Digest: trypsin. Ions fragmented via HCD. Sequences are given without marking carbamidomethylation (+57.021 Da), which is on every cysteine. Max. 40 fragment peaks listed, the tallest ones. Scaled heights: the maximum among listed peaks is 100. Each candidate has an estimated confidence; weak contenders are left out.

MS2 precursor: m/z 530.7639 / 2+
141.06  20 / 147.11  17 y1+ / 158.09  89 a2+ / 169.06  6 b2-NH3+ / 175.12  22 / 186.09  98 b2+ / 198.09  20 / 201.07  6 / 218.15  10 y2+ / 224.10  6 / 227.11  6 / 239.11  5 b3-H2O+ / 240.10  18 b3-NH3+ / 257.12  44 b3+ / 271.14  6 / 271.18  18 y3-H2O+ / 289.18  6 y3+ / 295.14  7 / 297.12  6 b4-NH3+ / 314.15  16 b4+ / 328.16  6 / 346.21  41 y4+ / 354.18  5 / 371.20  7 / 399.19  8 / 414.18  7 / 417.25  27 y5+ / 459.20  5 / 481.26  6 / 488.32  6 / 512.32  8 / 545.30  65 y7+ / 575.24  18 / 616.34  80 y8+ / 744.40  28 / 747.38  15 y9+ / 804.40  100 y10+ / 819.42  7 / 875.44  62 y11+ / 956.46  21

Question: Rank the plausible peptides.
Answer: NAAGMAGAAGAAK
How sure: 0.99